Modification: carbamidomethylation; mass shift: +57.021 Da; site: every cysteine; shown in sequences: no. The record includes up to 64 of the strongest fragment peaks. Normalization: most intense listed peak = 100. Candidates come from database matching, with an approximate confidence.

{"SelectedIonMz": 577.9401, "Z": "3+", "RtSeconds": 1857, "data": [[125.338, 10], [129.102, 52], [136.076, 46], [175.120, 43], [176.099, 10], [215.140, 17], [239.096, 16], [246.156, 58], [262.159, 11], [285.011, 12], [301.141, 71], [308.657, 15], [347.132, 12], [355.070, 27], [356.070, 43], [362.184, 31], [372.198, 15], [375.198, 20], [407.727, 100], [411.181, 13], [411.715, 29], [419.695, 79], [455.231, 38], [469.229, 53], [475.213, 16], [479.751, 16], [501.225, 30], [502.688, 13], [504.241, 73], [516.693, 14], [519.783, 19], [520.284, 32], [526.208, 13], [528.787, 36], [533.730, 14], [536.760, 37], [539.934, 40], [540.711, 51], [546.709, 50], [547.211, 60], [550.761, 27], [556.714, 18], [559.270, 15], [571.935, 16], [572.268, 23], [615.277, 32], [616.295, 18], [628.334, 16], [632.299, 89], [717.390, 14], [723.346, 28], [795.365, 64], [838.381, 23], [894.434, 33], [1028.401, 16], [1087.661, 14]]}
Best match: DGHRKEDVYQEEAR, probability 99%
Modifications: none | Elemental formula: C71H110N24O27 | Error: +0.7 ppm | Bonds covered: 8 of 13 | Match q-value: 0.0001 | Protein's organism: Mus musculus | Order not fixed by the main ion series: D1-E6
Explained peaks:
  632.299 y(5)
  419.695 b(7)++
  504.241 y(4)
  795.365 y(6)
  246.156 y(2)
  469.229 b(8)++
  136.076 imm Y
  175.120 y(1)
  894.434 y(7)
  615.277 y(5)-NH3
  362.184 b(6)++
  550.761 b(9)++
  572.268 parent-NH3+++
  838.381 b(7)
  375.198 y(3)
  571.935 parent-H2O+++
  411.181 b(7)-NH3++

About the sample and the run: The sample material stems from Mus musculus. Sample conditions: material: embryonic stem cells; genotype: Usp7 knockout; treatment: anti-USP7 immunoprecipitation; extract: USP7 immunoprecipitate. The proteins had been digested by trypsin. Measured on Q Exactive Plus.